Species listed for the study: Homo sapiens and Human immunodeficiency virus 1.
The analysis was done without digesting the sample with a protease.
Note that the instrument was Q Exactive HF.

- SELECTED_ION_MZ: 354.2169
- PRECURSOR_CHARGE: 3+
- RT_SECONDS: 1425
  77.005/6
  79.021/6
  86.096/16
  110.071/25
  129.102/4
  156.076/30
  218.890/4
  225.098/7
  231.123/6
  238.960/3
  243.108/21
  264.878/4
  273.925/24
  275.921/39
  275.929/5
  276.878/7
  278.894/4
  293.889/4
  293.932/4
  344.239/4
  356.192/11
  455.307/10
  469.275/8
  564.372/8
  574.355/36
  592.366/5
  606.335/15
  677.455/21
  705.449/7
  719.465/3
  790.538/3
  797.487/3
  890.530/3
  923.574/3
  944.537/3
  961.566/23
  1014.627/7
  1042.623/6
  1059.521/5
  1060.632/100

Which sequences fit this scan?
{"VARKHIISH": 0.99}

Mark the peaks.
86.096	immonium L/I
110.071	immonium H
156.076	y1
225.098	y2-H2O
243.108	y2
356.192	y3
455.307	b4
469.275	y4
564.372	a5
574.355	b5-H2O
592.366	b5
606.335	y5
677.455	a6
705.449	b6
890.530	y7
944.537	y8-NH3
961.566	y8
1060.632	precursor

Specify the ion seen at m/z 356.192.
The peak at m/z 356.192 belongs to y3, i.e. the last 3 residues (ISH), charge 1+.